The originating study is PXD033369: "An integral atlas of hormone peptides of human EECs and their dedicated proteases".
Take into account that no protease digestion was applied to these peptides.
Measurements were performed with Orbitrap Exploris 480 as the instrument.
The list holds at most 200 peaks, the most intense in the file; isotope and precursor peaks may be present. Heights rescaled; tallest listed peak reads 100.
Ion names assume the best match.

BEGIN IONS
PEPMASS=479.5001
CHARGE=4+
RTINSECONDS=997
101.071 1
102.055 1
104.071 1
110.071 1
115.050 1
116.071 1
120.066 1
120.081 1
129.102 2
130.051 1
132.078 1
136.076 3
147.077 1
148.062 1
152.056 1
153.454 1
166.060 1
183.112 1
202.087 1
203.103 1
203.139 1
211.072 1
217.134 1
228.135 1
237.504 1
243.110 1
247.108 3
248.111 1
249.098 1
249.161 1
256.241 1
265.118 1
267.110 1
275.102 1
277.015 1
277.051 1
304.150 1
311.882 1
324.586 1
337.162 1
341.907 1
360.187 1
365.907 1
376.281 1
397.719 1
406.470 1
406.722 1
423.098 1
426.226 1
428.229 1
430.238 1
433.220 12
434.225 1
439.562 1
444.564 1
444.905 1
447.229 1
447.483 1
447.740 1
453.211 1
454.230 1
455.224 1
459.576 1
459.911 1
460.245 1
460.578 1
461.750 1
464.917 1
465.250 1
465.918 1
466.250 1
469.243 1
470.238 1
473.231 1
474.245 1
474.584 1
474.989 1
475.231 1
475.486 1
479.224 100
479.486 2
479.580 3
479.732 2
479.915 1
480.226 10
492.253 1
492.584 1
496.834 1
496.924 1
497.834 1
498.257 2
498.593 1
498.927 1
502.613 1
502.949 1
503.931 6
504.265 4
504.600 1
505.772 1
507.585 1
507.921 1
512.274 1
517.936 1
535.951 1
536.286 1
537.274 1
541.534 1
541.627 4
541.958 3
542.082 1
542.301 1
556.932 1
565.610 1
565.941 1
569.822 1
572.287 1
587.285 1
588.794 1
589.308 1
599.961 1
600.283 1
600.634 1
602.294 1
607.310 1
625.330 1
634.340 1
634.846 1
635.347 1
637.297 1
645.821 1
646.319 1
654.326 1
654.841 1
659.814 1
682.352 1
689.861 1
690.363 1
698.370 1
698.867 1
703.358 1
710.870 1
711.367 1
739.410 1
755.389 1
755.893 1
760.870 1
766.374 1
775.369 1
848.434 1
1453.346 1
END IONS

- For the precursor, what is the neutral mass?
  1913.971 Da, found by subtracting 1.00728 from the m/z and multiplying the difference by 4.

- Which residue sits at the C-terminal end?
  A, alanine.

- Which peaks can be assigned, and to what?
  y_2 +IA 203.139
y_4 +EH 469.243
y_5 +R 625.330
y_6 +G 682.352
y_9 2+ +AEK 505.772
y_10 2+ +K 569.822
y_11 2+ +E 634.340
y_12 2+ +Q 698.370
y_13 2+ +N 755.389
y_13 3+ 503.931
y_14 3+ +L 541.627
y_14 4+ 406.470
b_11 2+ 645.821
y_12-NH3 2+ 689.861
b_2-H2O 275.102
b_11-NH3 2+ 637.297
a_1 102.055
a_2 265.118
parent-H2O 4+ 474.989
parent-NH3 4+ 475.231
Imm-Q 101.071
Imm-H 110.071
Imm-Y 136.076
y_14 4+ iso1 406.722
parent-NH3 4+ iso1 475.486
y_13 3+ iso1 504.265
y_13 3+ iso2 504.600
y_14 3+ iso1 541.958
y_11 2+ iso1 634.846
y_11 2+ iso2 635.347
b_11 2+ iso1 646.319
y_12-NH3 2+ iso1 690.363
y_12 2+ iso1 698.867
y_13 2+ iso1 755.893

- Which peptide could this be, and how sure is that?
  EYLNQEKAEKGREHIA
Assignment confidence: secure, 99%